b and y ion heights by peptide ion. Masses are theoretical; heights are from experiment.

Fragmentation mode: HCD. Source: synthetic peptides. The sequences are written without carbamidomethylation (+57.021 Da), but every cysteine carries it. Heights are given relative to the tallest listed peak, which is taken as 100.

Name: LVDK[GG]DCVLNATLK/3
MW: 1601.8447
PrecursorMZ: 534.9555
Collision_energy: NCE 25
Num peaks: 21
147.113 8 y1
213.160 24 b2
260.197 5 y2
328.187 4 b3
330.208 6 y6++
343.179 2 b5++
361.245 6 y3
423.195 7 b6++
432.282 9 y4
472.729 4 b7++
546.325 43 y5
570.325 7 b4
638.340 10 y10++
659.409 69 y6
695.853 100 y11++
745.388 35 y12++
758.477 13 y7
845.382 14 b6
918.508 7 y8
944.451 15 b7
1033.535 9 y9

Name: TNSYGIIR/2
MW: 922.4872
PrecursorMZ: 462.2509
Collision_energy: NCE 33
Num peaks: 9
175.119 31 y1
216.098 32 b2
288.203 12 y2
303.130 7 b3
401.287 8 y3
458.309 100 y4
621.372 41 y5
708.404 97 y6
822.447 13 y7

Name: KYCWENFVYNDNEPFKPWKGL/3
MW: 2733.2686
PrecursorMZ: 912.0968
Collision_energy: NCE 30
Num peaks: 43
132.102 3 y1
189.123 9 y2
292.166 11 b2
317.218 52 y3
364.726 3 y6++
441.184 4 b6++
452.196 14 b3
486.787 36 y8++
503.298 9 y4
514.718 13 b7++
551.308 2 y9++
564.253 4 b8++
600.350 100 y5
608.330 10 y10++
638.276 7 b4
665.843 6 y11++
702.806 3 b10++
722.865 6 y12++
728.445 21 y6
760.319 6 b11++
767.318 15 b5
804.396 8 y13++
817.341 2 b12++
853.930 5 y14++
875.514 8 y7
881.361 35 b6
881.862 5 b13++
972.567 80 y8
984.486 4 y16++
1028.429 47 b7
1049.007 3 y17++
1101.609 7 y9
1127.498 56 b8
1142.047 5 y18++
1209.536 3 b18++
1215.652 6 y10
1222.062 5 y19++
1290.561 14 b9
1303.594 4 y20++
1330.679 5 y11
1404.604 3 b10
1444.722 5 y12
1607.785 3 y13

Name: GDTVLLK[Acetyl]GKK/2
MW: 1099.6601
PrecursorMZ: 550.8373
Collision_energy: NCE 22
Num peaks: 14
147.113 34 y1
274.103 29 b3
332.229 18 y3
373.172 23 b4
414.289 9 y7++
464.813 92 y8++
486.256 59 b5
502.335 24 y4
599.340 6 b6
615.419 51 y5
728.503 100 y6
769.445 10 b7
827.571 10 y7
928.619 6 y8